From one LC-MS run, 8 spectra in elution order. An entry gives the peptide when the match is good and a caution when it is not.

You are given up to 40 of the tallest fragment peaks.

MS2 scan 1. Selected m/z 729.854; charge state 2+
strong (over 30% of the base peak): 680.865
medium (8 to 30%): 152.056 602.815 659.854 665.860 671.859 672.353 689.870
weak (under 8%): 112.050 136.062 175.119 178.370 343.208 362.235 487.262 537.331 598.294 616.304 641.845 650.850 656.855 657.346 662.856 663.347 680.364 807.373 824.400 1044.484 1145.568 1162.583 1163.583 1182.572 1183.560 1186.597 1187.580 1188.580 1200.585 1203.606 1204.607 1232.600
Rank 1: (tmtpro)-GAS(ph)SREGSPAR - 0.55 / (tmtpro)-GASS(ph)REGSPAR - 0.45
Taxon: Mus musculus
Fragment matches, taking the likeliest candidate:
m/z 175.119: y1
m/z 343.208: y3
m/z 362.235: b1
m/z 487.262: y5
m/z 598.294: y6-H2O
m/z 616.304: y6
m/z 680.865: precursor-H3PO4^2+

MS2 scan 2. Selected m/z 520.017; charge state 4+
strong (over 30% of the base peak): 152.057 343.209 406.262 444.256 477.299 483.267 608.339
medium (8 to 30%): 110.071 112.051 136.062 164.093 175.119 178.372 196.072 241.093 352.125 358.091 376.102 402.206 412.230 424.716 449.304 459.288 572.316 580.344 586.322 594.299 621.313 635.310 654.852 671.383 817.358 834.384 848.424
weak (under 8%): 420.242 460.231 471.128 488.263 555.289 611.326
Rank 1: (tmtpro)-DTTQRS(ph)PVHVQPTAR - 0.70 / (tmtpro)-DT(ph)TQRSPVHVQPTAR - 0.20 / (tmtpro)-DTT(ph)QRSPVHVQPTAR - 0.10
Taxon: Mus musculus
Fragment matches, taking the likeliest candidate:
m/z 110.071: immonium H
m/z 175.119: y1
m/z 420.242: b1
m/z 444.256: y4
m/z 488.263: b6-H3PO4^2+
m/z 555.289: y5-NH3
m/z 572.316: y5
m/z 586.322: b8-H3PO4^2+
m/z 635.310: b8^2+
m/z 654.852: b9-H3PO4^2+
m/z 671.383: y6

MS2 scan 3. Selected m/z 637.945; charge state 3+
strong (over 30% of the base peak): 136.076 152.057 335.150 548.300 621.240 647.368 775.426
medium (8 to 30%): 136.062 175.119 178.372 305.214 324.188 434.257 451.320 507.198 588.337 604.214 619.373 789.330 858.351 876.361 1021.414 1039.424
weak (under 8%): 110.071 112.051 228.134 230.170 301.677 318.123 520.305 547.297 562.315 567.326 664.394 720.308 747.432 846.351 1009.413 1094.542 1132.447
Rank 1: (tmtpro)-ENVQYSS(ph)VNGDC(cam)R - 0.60 / (tmtpro)-ENVQYS(ph)SVNGDC(cam)R - 0.40
Taxon: Mus musculus
Fragment matches, taking the likeliest candidate:
m/z 136.076: immonium Y
m/z 175.119: y1
m/z 228.134: internal VQ
m/z 305.214: cleaved tag
m/z 318.123: y2-NH3
m/z 335.150: y2
m/z 434.257: b1
m/z 507.198: y4
m/z 520.305: a2
m/z 548.300: b2
m/z 604.214: y5-NH3
m/z 619.373: a3
m/z 621.240: y5
m/z 647.368: b3
m/z 720.308: y6
m/z 747.432: a4
m/z 775.426: b4
m/z 789.330: y7-H3PO4
m/z 876.361: y8-H3PO4
m/z 1039.424: y9-H3PO4
m/z 1094.542: b7-H3PO4

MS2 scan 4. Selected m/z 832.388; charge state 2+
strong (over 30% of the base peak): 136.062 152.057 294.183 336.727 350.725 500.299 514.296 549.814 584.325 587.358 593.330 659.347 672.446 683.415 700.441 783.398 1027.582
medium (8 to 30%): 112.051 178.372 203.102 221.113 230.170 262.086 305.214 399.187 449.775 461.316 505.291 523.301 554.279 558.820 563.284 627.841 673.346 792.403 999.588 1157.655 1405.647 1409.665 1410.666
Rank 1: (tmtpro)-RGS(ph)LPTEASC(cam)TT - 0.99
Modifications: a TMTpro tag on the N-terminus, phosphorylation on S3 and carbamidomethylation on C10
Fragment matches:
m/z 203.102: y2-H2O
m/z 221.113: y2
m/z 305.214: cleaved tag
m/z 399.187: internal PTEA
m/z 449.775: b6-H3PO4^2+
m/z 461.316: b1
m/z 514.296: b7-H3PO4^2+
m/z 549.814: b8-H3PO4^2+
m/z 554.279: b7-H2O^2+
m/z 563.284: b7^2+
m/z 587.358: b3-H3PO4
m/z 593.330: b9-H3PO4^2+
m/z 673.346: b10-H3PO4^2+
m/z 700.441: b4-H3PO4
m/z 783.398: precursor-H3PO4^2+
m/z 1027.582: b7-H3PO4

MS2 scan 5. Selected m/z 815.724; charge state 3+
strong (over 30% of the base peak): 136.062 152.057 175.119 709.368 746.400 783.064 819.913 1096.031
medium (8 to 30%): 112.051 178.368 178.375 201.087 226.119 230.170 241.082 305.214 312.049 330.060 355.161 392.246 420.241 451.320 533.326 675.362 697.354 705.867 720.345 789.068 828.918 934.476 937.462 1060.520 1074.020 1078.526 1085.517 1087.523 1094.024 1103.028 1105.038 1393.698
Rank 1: (tmtpro)-SSTEPMPPRGS(ph)LTGVQTC(cam)R - 0.85
Modifications: a TMTpro tag on the N-terminus, phosphorylation on S11 and carbamidomethylation on C18; Taxon: Mus musculus
Fragment matches:
m/z 175.119: y1
m/z 305.214: cleaved tag
m/z 392.246: b1
m/z 705.867: y13-H3PO4^2+
m/z 709.368: b4
m/z 720.345: y6
m/z 783.064: precursor-H3PO4^3+
m/z 819.913: y15-H3PO4^2+
m/z 934.476: y8
m/z 937.462: b6
m/z 1060.520: y10-H3PO4

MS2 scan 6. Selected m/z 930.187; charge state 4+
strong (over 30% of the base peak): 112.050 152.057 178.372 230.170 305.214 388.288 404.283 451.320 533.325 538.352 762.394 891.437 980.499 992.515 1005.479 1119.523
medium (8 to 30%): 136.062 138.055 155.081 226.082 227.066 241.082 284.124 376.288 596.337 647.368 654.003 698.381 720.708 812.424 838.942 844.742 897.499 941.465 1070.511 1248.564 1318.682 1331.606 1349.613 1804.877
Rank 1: (tmtpro)-VENDENNETLS(ph)EPGESSK(tmtpro)EENC(cam)SK(tmtpro) - 0.95
Modifications: a TMTpro tag on the N-terminus, phosphorylation on S11, a TMTpro tag on K18, carbamidomethylation on C22 and a TMTpro tag on K24; Taxon: Mus musculus
Fragment matches:
m/z 155.081: internal PG
m/z 284.124: internal EPG
m/z 305.214: cleaved tag
m/z 376.288: a1
m/z 404.283: b1
m/z 451.320: y1
m/z 533.325: b2
m/z 538.352: y2
m/z 647.368: b3
m/z 654.003: y12^3+
m/z 698.381: y3
m/z 762.394: b4
m/z 812.424: y4
m/z 838.942: y9^2+
m/z 891.437: b5
m/z 941.465: y5
m/z 980.499: y12^2+
m/z 1005.479: b6
m/z 1070.511: y6
m/z 1119.523: b7
m/z 1248.564: b8
m/z 1331.606: b9-H2O
m/z 1349.613: b9

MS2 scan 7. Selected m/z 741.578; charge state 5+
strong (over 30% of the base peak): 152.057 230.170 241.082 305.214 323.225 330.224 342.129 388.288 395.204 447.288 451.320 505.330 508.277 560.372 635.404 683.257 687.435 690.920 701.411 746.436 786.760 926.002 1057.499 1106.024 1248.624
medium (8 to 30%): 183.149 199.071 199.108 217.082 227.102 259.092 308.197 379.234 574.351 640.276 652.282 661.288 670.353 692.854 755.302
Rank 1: (tmtpro)-TVS(ph)ISESEEPPLAEPEDEPSK(tmtpro)EPSK(tmtpro) - 0.80 / (tmtpro)-TVSIS(ph)ESEEPPLAEPEDEPSK(tmtpro)EPSK(tmtpro) - 0.10
Taxon: Mus musculus
Fragment matches, taking the likeliest candidate:
m/z 305.214: cleaved tag
m/z 308.197: internal PPL
m/z 342.129: internal PED
m/z 379.234: internal PPLA
m/z 451.320: y1
m/z 505.330: b2
m/z 508.277: internal PPLAE
m/z 574.351: b3-H3PO4
m/z 635.404: y3
m/z 687.435: b4-H3PO4
m/z 690.920: y7^2+
m/z 746.436: y4-H2O
m/z 786.760: y16^3+
m/z 926.002: y11^2+
m/z 1248.624: b9-H3PO4

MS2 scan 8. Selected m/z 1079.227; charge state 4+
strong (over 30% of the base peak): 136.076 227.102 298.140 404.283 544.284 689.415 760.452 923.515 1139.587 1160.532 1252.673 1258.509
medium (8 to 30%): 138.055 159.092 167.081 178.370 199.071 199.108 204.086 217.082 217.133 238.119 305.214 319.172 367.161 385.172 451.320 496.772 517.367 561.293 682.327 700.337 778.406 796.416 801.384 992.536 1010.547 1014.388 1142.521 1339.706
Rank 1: (tmtpro)-VLGDAYSELSENSESWEPSAPEASSEPFDTSS(ph)PQSGR - 0.70 / (tmtpro)-VLGDAYSELSENSESWEPSAPEASSEPFDTS(ph)SPQSGR - 0.15
Taxon: Mus musculus
Fragment matches, taking the likeliest candidate:
m/z 136.076: immonium Y
m/z 159.092: immonium W
m/z 199.071: internal SE-H2O
m/z 199.108: internal EP-CO
m/z 217.082: internal SE
m/z 227.102: internal EP
m/z 298.140: internal APE
m/z 305.214: cleaved tag
m/z 319.172: y3
m/z 385.172: internal EPSA
m/z 404.283: b1
m/z 517.367: b2
m/z 544.284: y5
m/z 689.415: b4
m/z 700.337: y7-H3PO4
m/z 760.452: b5
m/z 801.384: y8-H3PO4
m/z 923.515: b6
m/z 992.536: b7-H2O
m/z 1010.547: b7
m/z 1014.388: y9
m/z 1139.587: b8
m/z 1160.532: y11-H3PO4
m/z 1252.673: b9
m/z 1258.509: y11
m/z 1339.706: b10

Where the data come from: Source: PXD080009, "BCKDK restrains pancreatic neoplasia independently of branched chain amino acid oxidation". Organism(s): Mus musculus. Sample details: material: pancreas tissue; extract: phosphopeptide enrichment (Fe-NTA). Proteolytic enzyme: trypsin. For these measurements the instrument was Orbitrap Fusion Lumos and fragmentation was done by HCD.